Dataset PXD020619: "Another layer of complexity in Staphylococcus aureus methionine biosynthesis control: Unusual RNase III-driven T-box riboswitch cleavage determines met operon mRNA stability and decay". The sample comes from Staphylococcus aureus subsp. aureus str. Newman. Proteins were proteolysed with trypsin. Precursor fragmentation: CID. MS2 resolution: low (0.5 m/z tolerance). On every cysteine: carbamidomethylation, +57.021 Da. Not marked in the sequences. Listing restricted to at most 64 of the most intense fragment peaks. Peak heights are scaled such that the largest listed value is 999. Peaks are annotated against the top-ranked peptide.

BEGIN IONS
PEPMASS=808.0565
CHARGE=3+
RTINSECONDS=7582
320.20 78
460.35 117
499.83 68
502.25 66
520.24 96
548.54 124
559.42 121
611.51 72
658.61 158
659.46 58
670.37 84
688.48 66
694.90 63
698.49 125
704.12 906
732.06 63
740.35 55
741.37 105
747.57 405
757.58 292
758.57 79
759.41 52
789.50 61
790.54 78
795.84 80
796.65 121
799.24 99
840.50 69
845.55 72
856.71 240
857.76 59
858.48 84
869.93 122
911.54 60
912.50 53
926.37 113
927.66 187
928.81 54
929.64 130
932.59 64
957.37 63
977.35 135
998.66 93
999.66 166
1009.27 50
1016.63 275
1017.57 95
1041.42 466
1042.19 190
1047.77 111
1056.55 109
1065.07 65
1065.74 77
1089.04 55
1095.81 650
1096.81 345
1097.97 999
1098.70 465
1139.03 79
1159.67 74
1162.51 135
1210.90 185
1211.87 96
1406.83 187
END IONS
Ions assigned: b10-H2O++ = 548.54, y5+ = 611.51, b12++ = 688.48, y12-H2O++ = 694.90, y6+ = 698.49, y12++ = 704.12, y19+++ = 732.06, y13++ = 747.57, b14++ = 789.50, y7+ = 845.55, b8+ = 929.64, y8+ = 932.59, b9-H2O+ = 998.66, b18-H2O++ or b9-NH3+ = 999.66, b9+ = 1016.63, b9+ iso1 = 1017.57, y9+ = 1047.77, b19++ = 1065.07, y10+ = 1162.51, y12+ = 1406.83
Plausible peptides:
  QTKEDVEVSPFDDSFSGFIFK: 0.99
Chemical formula: C111H160N24O37 | Mass error: +4.1 ppm | Bond coverage: 10 of 20 | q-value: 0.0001 | Taxon: Staphylococcus aureus | Precursor neutral mass: 2421.148 Da | Residues the ladder does not order: Q1-T2, K3-V8, P10-F11, G17-I19, F20-K21